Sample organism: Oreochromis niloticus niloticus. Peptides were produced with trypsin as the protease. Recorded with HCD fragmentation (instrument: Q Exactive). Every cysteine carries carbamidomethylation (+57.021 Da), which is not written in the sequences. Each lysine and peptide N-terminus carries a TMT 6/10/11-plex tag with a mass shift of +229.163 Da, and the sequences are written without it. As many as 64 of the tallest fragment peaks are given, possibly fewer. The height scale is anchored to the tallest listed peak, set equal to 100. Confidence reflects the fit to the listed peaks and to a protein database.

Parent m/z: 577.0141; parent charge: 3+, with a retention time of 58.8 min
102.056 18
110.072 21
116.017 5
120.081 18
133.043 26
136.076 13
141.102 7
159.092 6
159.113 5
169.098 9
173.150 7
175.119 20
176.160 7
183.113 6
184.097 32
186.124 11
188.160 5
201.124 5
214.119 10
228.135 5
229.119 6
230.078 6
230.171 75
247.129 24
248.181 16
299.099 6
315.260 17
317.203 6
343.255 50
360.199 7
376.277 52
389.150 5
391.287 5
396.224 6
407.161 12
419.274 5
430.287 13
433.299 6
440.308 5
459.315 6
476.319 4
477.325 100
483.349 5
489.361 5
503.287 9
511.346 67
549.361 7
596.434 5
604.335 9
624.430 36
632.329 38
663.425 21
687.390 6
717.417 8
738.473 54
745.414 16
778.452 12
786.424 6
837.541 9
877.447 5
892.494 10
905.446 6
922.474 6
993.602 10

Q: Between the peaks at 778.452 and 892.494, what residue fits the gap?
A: The difference is 114.042, which corresponds to asparagine (N), residue mass 114.043.

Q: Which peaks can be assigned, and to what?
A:
  376.28 y1 +K
  477.33 y2 +T
  663.43 y4 +SV
  778.45 y5 +D
  892.49 y6 +N
  343.26 b1 +I
  440.31 b2 +P
  511.35 b3 +A
  624.43 b4 +I
  738.47 b5 +N
  837.54 b6 +V
  459.32 y2-H2O
  315.26 a1
  483.35 a3
  596.43 a4
  141.10 int PA-CO
  169.10 int PA
  183.11 int VT-H2O
  186.12 int NV-CO
  201.12 int VT
  214.12 int NV
  228.14 int IN
  230.08 int ND
  396.22 int PAIN
  230.17 cleaved tag

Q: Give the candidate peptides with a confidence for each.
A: IPAINVNDSVTK
Confidence: 99%

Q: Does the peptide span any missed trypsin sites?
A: None were missed.

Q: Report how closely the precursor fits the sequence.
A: We calculate m/z 577.0135, so the error is +1.0 ppm.